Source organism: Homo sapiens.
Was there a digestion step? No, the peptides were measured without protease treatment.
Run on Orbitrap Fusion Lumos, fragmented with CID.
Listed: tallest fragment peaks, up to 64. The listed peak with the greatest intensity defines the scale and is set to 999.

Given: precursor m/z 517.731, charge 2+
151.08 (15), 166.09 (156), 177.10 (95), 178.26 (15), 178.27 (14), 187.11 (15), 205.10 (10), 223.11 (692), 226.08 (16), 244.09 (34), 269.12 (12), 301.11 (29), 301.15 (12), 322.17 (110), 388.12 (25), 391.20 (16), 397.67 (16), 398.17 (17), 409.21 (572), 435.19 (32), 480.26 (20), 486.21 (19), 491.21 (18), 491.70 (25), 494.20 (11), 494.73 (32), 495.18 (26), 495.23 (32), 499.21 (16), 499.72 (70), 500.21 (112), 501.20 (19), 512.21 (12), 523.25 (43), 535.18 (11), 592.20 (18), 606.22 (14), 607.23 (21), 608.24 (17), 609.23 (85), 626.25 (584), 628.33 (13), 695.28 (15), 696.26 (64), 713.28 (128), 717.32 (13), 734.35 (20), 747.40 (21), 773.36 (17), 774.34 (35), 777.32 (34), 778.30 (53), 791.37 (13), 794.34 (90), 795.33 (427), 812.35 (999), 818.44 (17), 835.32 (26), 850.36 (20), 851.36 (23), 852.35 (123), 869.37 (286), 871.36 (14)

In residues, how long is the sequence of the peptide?
It contains 10 residues.

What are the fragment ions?
166.09 -> y1 +F, 223.11 -> y2 +G, 322.17 -> y3 +V, 409.21 -> y4 +S, 523.25 -> y5 +N, 734.35 -> y7 +PN, 791.37 -> y8 +G, 244.09 -> b2 +NE, 301.11 -> b3 +G, 398.17 -> b4 +P, 512.21 -> b5 +N, 626.25 -> b6 +N, 713.28 -> b7 +S, 812.35 -> b8 +V, 869.37 -> b9 +G, 205.10 -> y2-H2O, 391.20 -> y4-H2O, 717.32 -> y7-NH3, 773.36 -> y8-H2O, 774.34 -> y8-NH3, 226.08 -> b2-H2O, 494.20 -> b5-H2O, 495.18 -> b5-NH3, 608.24 -> b6-H2O, 609.23 -> b6-NH3, 695.28 -> b7-H2O, 696.26 -> b7-NH3, 794.34 -> b8-H2O, 795.33 -> b8-NH3, 851.36 -> b9-H2O, 852.35 -> b9-NH3, 187.11 -> internal-SV, 269.12 -> internal-GPN, 301.15 -> internal-NSV

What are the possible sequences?
NEGPNNSVGF
P(correct): 99%

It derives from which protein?
Nuclear receptor coactivator 1 (NCOA1, Q15788), residues 545 to 554.

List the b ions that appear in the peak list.
b2, b3, b4, b5, b6, b7, b8 and b9.

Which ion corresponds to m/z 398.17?
Peak at m/z 398.17, assigned b4: the first 4 residues (NEGP), charge 1+.